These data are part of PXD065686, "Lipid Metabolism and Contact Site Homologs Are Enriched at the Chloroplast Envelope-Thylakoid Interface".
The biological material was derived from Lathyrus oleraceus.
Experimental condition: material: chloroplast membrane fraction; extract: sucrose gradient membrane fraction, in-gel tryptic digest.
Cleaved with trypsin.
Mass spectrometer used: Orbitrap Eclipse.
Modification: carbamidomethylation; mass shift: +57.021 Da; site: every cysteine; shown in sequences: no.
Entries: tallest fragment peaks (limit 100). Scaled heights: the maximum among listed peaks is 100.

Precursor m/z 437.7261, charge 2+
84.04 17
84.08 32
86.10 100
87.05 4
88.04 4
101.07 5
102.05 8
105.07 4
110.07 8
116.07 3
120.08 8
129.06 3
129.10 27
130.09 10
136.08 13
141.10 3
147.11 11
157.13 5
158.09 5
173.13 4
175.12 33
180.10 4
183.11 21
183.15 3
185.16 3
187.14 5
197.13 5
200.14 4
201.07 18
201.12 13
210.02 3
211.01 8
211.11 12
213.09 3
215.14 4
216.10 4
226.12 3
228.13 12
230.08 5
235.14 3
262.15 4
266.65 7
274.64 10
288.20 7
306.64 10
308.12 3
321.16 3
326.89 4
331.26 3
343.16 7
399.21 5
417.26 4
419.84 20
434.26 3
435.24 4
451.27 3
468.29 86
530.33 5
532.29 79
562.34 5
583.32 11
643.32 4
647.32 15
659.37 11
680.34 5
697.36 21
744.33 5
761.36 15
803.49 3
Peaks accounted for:
y1: 175.12
y2: 288.20
y3: 435.24
y4: 532.29
y4++: 266.65
y5: 647.32
y6: 761.36
b2: 228.13
b3: 343.16
y1-NH3: 158.09
y4-CH4SO: 468.29
y5-CH4SO: 583.32
y6-CH4SO: 697.36
y6-NH3: 744.33
b2-NH3: 211.11
a2: 200.14
immonium L/I: 86.10
immonium N: 87.05
immonium D: 88.04
Peptide call: LNDPM(+15.99)IR
Confidence: 99%
Mods: oxidation on M5; Precursor mass error: -0.2 ppm; Explained intensity: 54%; Cleavages seen: 6 of 6; Protein match: NADH dehydrogenase [ubiquinone] iron-sulfur protein 1, mitochondrial (KIW84_053522, A0A9D4WSZ6)